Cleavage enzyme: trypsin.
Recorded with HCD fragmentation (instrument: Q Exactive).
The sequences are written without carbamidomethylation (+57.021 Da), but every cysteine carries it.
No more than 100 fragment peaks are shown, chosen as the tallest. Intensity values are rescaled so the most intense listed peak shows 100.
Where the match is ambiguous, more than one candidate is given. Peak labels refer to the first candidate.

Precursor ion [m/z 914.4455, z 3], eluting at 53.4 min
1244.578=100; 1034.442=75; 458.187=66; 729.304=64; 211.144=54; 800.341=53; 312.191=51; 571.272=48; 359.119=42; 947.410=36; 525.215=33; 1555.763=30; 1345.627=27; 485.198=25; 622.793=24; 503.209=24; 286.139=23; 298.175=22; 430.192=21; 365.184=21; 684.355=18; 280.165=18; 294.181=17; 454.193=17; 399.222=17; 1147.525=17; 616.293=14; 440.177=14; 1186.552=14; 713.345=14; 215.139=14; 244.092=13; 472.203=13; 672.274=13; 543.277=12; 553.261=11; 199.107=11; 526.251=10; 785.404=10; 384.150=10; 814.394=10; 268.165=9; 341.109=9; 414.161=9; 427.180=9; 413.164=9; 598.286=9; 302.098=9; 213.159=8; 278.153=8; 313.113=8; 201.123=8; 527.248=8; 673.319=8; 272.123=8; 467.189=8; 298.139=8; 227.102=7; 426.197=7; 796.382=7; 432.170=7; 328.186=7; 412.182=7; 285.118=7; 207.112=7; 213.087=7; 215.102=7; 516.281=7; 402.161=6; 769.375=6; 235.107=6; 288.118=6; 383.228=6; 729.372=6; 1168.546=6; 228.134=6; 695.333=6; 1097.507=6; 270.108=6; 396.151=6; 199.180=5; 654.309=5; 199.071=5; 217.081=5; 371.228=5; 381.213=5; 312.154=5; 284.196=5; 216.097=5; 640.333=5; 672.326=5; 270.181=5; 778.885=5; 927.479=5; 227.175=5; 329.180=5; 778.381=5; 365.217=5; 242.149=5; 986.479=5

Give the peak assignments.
{"y2+": 278.153, "y3+": 365.184, "y4+": 525.215, "y6+": 729.304, "y7+": 800.341, "y8+": 947.410, "y9+": 1034.442, "y10+": 1147.525, "y11+": 1244.578, "y11++": 622.793, "y12+": 1345.627, "y12++": 673.319, "y14+": 1555.763, "y14++": 778.381, "b3+": 244.092, "b4+": 359.119, "b5+": 458.187, "b6+": 571.272, "b7+": 684.355, "b8+": 785.404, "b11+": 986.479, "b13+": 1186.552, "y14-H2O++": 769.375, "b4-H2O+": 341.109, "b5-H2O+": 440.177, "b6-H2O+": 553.261, "b12-H2O+": 1097.507, "b13-H2O+": 1168.546, "a3+": 216.097, "a5+": 430.192, "a6+": 543.277, "int. SE-H2O": 199.071, "int. TP": 199.107, "int. II-CO": 199.180, "int. LS": 201.123, "int. SF-CO": 207.112, "int. PI": 211.144, "int. VI": 213.159, "int. DV": 215.102, "int. IT": 215.139, "int. SE": 217.081, "int. II": 227.175, "int. SF": 235.107, "int. SEA-H2O": 270.108, "int. PLS-H2O": 280.165, "int. ADV": 286.139, "int. SEA": 288.118, "int. PIT-H2O": 294.181, "int. EAP": 298.139, "int. PLS": 298.175, "int. DAD": 302.098, "int. PIT": 312.191, "int. DVI": 328.186, "int. ITGG": 329.180, "int. APIT": 383.228, "int. ADVI": 399.222, "int. PLSFA": 516.281, "y14++ M+1": 778.885}

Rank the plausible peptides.
1) GDADVIITGGSEAPITPLSFAGFCSMK, 99%

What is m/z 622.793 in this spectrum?
m/z: 622.793 | Ion: y11++ | Description: the last 11 residues (PLSFAGFCSMK), charge 2+

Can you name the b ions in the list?
b3, b4, b5, b6, b7, b8, b11 and b13.

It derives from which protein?
3-oxoacyl-[acyl-carrier-protein] synthase 2 (Cthe_0932, A3DDY7, Acetivibrio thermocellus), residues 180 to 206.